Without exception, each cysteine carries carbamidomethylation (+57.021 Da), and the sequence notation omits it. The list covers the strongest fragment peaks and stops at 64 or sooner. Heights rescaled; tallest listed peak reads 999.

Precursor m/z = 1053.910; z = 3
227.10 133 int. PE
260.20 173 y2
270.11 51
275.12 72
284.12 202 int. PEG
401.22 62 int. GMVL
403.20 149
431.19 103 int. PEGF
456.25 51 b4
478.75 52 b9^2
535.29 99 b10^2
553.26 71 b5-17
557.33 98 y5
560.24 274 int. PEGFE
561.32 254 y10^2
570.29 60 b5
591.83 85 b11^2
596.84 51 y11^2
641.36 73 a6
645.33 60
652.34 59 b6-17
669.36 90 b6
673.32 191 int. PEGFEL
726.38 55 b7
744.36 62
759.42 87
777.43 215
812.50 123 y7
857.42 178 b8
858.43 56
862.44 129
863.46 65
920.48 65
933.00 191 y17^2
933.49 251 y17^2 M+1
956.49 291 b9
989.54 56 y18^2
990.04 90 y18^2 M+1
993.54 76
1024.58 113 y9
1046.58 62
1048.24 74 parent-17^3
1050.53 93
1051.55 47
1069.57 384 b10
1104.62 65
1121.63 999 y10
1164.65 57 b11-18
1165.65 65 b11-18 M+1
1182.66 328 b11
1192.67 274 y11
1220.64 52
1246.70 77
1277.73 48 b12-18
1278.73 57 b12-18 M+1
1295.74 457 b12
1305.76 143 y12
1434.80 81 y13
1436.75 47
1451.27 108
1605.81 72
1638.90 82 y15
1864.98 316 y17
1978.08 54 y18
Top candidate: [+42.0106]-KGDLNVGMVLILPEGFELAPPDRVPAEIK
Posterior probability: 0.55
Also possible: something else 0.45
Measured neutral mass: 3158.708 Da

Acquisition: The sample was sourced from Chlamydomonas reinhardtii. The proteins were cleaved with trypsin. Recorded on Orbitrap Exploris 480.